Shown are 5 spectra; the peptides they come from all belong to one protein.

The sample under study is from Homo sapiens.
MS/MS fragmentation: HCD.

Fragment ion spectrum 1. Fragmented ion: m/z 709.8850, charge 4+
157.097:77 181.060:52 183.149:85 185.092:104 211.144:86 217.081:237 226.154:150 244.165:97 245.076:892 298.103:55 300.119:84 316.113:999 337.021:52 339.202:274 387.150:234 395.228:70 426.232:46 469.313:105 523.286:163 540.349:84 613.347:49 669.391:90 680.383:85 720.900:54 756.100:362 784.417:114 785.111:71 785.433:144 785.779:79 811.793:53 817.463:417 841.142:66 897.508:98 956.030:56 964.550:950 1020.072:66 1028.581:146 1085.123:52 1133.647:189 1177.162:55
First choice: DEAAPSPLQPALRPNPTAILDEAPKPK, firm
Interpreted peaks:
ion	m/z
y2	244.17
y4	469.31
y5	540.35
y6	669.39
y7	784.42
y8	897.51
y18^2+	964.55
y19^2+	1028.58
y20^2+	1085.12
y21^2+	1133.65
y21^3+	756.10
y22^2+	1177.16
y22^3+	785.11
y23^3+	817.46
y24^3+	841.14
b2	245.08
b3	316.11
b4	387.15
y2-H2O	226.15
y18-NH3^2+	956.03
y19-NH3^2+	1020.07
b3-H2O	298.10
a2	217.08
internal-PS-CO	157.10
internal-PL-CO	183.15
internal-PS	185.09
internal-PL	211.14
internal-PLQ	339.20
internal-PSPL	395.23
internal-SPLQ	426.23
internal-PSPLQ	523.29

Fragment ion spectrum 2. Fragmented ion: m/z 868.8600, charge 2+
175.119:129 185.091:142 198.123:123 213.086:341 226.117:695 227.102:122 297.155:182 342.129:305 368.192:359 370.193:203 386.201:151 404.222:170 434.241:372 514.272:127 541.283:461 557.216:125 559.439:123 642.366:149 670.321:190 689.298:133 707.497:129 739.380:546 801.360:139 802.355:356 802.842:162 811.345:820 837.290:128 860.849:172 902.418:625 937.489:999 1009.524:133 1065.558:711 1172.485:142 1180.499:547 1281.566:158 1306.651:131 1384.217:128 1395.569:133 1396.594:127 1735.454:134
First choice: DPENTDYTMEHGATR, firm
Interpreted peaks:
ion	m/z
y1	175.12
y4	404.22
y5	541.28
y6	670.32
y7	801.36
y8	902.42
y10	1180.50
y11	1281.57
y12	1395.57
y14^2+	811.35
b2	213.09
b3	342.13
b5	557.22
y12-H2O^2+	689.30
y14-H2O^2+	802.36
y14-NH3^2+	802.84
a2	185.09
internal-PE	227.10

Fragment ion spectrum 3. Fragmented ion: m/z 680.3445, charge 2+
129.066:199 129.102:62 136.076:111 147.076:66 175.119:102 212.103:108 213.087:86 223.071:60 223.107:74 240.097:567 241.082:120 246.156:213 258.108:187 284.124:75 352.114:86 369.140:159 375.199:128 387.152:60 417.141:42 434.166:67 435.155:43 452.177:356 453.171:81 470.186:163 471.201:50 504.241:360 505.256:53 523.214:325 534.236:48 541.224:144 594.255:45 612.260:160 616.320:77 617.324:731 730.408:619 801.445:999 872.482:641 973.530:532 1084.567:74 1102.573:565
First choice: EQETAALLEEAR, good
Interpreted peaks:
ion	m/z
y1	175.12
y2	246.16
y3	375.20
y4	504.24
y5	617.32
y6	730.41
y7	801.45
y8	872.48
y9	973.53
y10	1102.57
b2	258.11
b3	387.15
y10-H2O	1084.57
b2-H2O	240.10
b2-NH3	241.08
b3-H2O	369.14
b4-H2O	470.19
b5-H2O	541.22
b6-H2O	612.26

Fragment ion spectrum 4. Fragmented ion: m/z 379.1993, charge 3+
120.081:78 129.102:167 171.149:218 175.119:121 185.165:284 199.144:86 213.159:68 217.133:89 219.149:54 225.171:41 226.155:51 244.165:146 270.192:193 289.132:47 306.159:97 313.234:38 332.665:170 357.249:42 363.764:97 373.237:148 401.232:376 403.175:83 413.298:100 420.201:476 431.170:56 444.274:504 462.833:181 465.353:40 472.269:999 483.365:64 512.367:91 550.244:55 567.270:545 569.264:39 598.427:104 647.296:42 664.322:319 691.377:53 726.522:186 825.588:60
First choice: RLMAPFNMR, firm
Interpreted peaks:
ion	m/z
y1	175.12
y2	306.16
y3	420.20
y4	567.27
y5	664.32
y5^2+	332.67
b2	270.19
b3	401.23
b4	472.27
y2-NH3	289.13
y3-NH3	403.18
y4-NH3	550.24
y5-NH3	647.30
a3	373.24
a4	444.27
F immonium	120.08

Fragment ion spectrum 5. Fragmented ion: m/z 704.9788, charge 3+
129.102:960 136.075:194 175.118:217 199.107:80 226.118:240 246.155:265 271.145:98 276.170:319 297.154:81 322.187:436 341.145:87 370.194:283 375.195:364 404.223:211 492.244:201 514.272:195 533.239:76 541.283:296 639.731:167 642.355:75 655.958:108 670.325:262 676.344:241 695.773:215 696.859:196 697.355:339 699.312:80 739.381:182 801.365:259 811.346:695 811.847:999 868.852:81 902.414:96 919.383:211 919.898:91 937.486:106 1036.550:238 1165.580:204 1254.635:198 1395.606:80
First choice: FKTDPENTDYTMEHGATR, firm
Interpreted peaks:
ion	m/z
y1	175.12
y4	404.22
y5	541.28
y5^2+	271.15
y6	670.33
y7	801.37
y8	902.41
y9^2+	533.24
y14^2+	811.35
y15^2+	868.85
y17^3+	655.96
b2	276.17
b4	492.24
b16^2+	919.38
internal-PEN	341.15
Y immonium	136.08
y14^2+ isotope	811.85

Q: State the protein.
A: Splicing factor YJU2 (YJU2, Q9BW85).

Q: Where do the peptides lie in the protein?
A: RLMAPFNMR (34-42), FKTDPENTDYTMEHGATR (89-106), DPENTDYTMEHGATR (92-106), EQETAALLEEAR (192-203), DEAAPSPLQPALRPNPTAILDEAPKPK (215-241).

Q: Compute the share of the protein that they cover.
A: covered=66; length=323 residues; coverage=20%